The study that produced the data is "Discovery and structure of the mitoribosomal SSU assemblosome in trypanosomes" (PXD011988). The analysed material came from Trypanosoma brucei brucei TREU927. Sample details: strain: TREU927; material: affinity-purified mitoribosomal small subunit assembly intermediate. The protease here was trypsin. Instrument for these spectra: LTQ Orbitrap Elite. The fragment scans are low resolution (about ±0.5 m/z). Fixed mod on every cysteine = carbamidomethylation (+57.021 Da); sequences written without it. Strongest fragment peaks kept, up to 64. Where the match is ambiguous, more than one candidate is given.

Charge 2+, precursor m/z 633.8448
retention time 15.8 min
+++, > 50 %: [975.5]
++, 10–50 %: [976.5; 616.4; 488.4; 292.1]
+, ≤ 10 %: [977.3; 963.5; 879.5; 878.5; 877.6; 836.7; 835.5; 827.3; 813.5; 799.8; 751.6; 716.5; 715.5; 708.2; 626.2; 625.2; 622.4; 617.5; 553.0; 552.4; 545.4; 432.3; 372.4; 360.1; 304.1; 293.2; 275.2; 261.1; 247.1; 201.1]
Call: YKPYVALQER (near certain)
PTMs: none
Elemental formula: C59H91N15O16
Error: -1.4 ppm
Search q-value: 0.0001
Order taken from the database: Y1-K2, Q8-R10
Peaks accounted for: 975.5 (y8), 976.5 (y8+i), 488.4 (y8^2), 292.1 (b2), 616.4 (y5), 275.2 (b2-17), 715.5 (y6), 545.4 (y4), 432.3 (y3), 617.5 (y5+i), 878.5 (y7), 835.5 (b7), 716.5 (y6+i)